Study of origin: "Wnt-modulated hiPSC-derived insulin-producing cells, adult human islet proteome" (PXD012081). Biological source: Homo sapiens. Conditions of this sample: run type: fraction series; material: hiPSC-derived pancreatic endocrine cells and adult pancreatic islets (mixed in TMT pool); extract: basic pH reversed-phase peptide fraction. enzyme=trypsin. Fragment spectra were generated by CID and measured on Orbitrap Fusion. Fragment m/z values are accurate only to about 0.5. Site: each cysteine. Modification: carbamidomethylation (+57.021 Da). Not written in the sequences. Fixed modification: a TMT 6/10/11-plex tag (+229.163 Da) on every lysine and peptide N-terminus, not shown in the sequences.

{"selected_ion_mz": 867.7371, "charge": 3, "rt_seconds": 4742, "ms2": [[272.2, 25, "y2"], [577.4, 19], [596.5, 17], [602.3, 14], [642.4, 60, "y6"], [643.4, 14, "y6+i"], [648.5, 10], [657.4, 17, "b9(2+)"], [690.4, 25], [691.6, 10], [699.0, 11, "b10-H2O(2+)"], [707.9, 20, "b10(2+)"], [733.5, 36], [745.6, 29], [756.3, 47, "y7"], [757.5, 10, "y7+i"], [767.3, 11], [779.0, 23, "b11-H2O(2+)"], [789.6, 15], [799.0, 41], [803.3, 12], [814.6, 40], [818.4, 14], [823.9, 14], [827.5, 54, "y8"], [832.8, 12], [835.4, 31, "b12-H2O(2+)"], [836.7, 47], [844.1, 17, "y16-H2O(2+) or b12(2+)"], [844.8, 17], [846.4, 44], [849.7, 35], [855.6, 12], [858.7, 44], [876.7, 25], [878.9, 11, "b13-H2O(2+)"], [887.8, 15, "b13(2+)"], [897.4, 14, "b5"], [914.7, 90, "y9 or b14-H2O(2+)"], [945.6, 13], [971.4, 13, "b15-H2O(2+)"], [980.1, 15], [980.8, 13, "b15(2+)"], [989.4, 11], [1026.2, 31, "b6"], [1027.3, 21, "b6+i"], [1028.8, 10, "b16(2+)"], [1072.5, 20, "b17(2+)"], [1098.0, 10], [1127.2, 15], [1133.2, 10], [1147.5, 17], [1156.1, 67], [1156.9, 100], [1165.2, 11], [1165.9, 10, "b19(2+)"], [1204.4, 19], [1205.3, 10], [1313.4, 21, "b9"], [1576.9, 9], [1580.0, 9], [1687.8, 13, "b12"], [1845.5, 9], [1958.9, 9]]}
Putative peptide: VYCNMETGETCISANPSSVPR
Reliability: very strong, 99%
PTMs: only the fixed ones | Chemical formula: C104[13C]4H174N29[15N]O38S3 | Precursor error: +0.9 ppm | Cleavages seen: 11 of 20 | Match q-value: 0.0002 | From protein: Collagen alpha-2(V) chain (COL5A2, P05997) | Organism: Homo sapiens | Precursor neutral mass: 2600.189 Da | Order not shown by the fragments: V1-M5, T7-E9, C11-I12, S18-V19, P20-R21